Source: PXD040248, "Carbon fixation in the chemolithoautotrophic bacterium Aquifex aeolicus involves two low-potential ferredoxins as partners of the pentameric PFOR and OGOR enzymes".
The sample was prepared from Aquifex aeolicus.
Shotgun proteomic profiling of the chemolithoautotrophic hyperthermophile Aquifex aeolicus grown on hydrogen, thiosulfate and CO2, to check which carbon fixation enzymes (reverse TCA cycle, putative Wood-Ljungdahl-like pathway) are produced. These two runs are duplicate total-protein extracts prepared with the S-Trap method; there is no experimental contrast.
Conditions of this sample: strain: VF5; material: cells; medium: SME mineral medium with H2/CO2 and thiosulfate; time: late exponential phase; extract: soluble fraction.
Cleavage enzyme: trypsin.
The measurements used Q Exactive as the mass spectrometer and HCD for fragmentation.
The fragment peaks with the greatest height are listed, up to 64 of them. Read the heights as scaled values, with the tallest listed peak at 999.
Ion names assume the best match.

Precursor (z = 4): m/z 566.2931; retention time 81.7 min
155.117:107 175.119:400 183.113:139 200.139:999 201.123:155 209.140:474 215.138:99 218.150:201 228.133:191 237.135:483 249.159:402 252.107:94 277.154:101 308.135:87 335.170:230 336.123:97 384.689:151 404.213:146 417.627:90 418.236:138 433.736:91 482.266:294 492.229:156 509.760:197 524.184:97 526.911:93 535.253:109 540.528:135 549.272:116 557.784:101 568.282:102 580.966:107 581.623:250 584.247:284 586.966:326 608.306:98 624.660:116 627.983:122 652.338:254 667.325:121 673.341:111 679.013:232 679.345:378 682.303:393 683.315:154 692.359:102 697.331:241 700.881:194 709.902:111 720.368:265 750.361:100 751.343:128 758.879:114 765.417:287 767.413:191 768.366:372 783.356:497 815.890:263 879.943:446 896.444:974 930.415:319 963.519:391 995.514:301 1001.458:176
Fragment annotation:
ion	m/z
y1 +R	175.119
y3 +KD	418.236
y5 +SF	652.338
y6 +L	765.417
y7^2+ +T	433.736
y8 +P	963.519
y8^2+	482.266
y12^2+	700.881
y14^2+ +DD	815.890
y15^2+ +K	879.943
y15^3+	586.966
y16^3+ +I	624.660
y17^3+ +Y	679.013
b2 +NL	228.133
y12-NH3^2+	692.359
a2	200.139
y17^3+ isotope	679.345
Proposed sequence: NLYIKDDSVNHPTLSFKDR
Reliability: 0.99
Not ruled out: none in contention
Chemical formula: C100H156N28O32 | Calculated monoisotopic mass: 2261.1440 Da | Matched intensity: 35% | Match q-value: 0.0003 | Protein match: Threonine synthase (ENJ61_02160, A0A7C5L636) | Position in protein: 93-111 | Species: Aquifex aeolicus | Neutral mass: 2261.143 Da | Residues whose order the peaks leave open: N1-L2, S8-H11, S15-F16, K17-D18